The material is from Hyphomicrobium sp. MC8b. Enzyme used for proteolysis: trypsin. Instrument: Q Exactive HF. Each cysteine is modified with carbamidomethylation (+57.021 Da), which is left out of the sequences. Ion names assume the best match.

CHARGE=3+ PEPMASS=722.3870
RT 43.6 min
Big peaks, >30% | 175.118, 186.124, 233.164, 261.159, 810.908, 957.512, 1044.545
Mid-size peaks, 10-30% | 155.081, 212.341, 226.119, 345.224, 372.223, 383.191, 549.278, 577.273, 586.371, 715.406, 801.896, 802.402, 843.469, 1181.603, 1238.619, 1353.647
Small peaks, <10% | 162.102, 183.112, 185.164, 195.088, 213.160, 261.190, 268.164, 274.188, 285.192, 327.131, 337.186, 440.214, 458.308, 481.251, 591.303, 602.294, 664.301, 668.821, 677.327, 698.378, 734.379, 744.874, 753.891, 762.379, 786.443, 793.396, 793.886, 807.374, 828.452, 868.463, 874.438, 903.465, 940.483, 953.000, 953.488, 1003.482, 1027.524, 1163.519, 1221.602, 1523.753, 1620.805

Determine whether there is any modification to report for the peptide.
No, none to report.

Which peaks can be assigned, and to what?
155.081,int(PG)
175.118,y1+
185.164,int(LV-CO)
186.124,int(GK)
195.088,int(GH)
213.160,int(LV)
233.164,a2+
261.159,b2+
268.164,int(PGL)
274.188,y2+
285.192,int(VGK)
345.224,y3+
383.191,int(PGLD)
440.214,int(PGLDG)
458.308,y4+
577.273,int(PGLDGH)
586.371,y5+
591.303,y11++
668.821,y13-NH3++
677.327,y13++
698.378,y6-NH3+
715.406,y6+
762.379,y15++
786.443,y7+
801.896,y16-H2O++
802.402,y16-NH3++
810.908,y16++
843.469,y8+
903.465,y18++
940.483,y9-NH3+
953.000,y19++
957.512,y9+
1027.524,y10-NH3+
1044.545,y10+
1181.603,y11+
1221.602,y12-NH3+
1238.619,y12+
1353.647,y13+
1523.753,y15+
1620.805,y16+

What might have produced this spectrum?
FLVGKPGLDGHSNGAEQIAVR (0.99)

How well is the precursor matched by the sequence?
Error +0.1 ppm vs. calculated m/z 722.3869.

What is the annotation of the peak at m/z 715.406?
The peak at m/z 715.406 is assigned to y6+, which represents the last 6 residues (EQIAVR), charge 1+.